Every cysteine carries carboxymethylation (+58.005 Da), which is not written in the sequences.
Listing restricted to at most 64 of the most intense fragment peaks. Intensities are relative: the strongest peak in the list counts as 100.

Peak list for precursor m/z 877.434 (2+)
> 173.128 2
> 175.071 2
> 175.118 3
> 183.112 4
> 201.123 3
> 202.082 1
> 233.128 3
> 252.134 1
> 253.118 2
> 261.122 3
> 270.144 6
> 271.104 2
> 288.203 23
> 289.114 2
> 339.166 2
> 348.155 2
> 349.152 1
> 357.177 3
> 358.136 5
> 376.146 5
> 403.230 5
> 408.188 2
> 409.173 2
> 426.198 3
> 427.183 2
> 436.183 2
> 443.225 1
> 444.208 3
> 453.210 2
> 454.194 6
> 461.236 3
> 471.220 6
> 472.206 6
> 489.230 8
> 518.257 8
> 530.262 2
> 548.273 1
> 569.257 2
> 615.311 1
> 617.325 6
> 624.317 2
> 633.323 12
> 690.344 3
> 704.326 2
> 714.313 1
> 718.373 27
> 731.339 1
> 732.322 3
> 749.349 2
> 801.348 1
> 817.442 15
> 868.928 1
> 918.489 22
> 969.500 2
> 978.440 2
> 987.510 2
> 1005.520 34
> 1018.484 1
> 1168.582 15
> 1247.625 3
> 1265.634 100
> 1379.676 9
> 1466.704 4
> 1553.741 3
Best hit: ISSSNPYSTVTVDDIR
Conf.: near certain
Modifications: none; Molecular formula: C74H120N20O29; Theoretical neutral mass: 1752.8530 Da; Matched intensity: 88%; Bond coverage: 14 of 15; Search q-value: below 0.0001; Protein's organism: Sus scrofa; Precursor neutral mass: 1752.853 Da; Order not shown by the fragments: I1-S2
Peak identities: y1 at 175.118; y2 at 288.203; y3 at 403.230; y4 at 518.257; y5 at 617.325; y6 at 718.373; y7 at 817.442; y8 at 918.489; y9 at 1005.520; y10 at 1168.582; y11 at 1265.634; y11^2 at 633.323; y12 at 1379.676; y12^2 at 690.344; y13 at 1466.704; y14 at 1553.741; b2 at 201.123; b5 at 489.230; b7 at 749.349; y9-H2O at 987.510; y11-H2O at 1247.625; y11-H2O^2 at 624.317; b2-H2O at 183.112; b3-H2O at 270.144; b4-H2O at 357.177; b5-H2O at 471.220; b5-NH3 at 472.206; b6-NH3 at 569.257; b7-H2O at 731.339; b7-NH3 at 732.322; b10-H2O at 1018.484; a2 at 173.128; a5 at 461.236; int(SS) at 175.071; int(SN) at 202.082; int(PY-CO) at 233.128; int(PY) at 261.122; int(SSN-H2O) at 271.104; int(SSN) at 289.114; int(PYS) at 348.155; int(SSSN) at 376.146; int(PYSTV) at 548.273

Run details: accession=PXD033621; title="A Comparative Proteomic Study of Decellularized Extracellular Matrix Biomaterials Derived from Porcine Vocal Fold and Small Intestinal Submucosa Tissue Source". In terms of species, the sample is from Sus scrofa. Recorded for this sample: material: vocal fold; treatment: native (not decellularized). The digesting enzyme was trypsin. Data were collected on Orbitrap Fusion.